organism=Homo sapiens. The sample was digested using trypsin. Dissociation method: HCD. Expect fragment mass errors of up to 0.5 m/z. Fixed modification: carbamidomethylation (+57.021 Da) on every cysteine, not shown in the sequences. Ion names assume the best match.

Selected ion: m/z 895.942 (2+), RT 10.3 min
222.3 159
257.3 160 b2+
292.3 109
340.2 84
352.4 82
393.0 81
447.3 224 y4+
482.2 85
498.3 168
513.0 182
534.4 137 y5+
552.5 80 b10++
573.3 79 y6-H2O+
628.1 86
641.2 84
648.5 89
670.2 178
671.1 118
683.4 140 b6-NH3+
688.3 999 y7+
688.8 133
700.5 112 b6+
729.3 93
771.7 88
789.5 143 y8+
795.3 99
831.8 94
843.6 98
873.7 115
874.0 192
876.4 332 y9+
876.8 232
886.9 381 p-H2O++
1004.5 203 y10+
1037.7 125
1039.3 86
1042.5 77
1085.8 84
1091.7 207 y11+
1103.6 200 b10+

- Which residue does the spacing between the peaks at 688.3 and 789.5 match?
  The gap equals 101.2 and corresponds to threonine (T), which has a residue mass of 101.0.

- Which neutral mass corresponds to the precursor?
  1789.869 Da, from (m/z − 1.00728) × 2.

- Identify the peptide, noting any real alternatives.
  KKQNSNSQSTPGSSGQR
Confidence: confident, 99%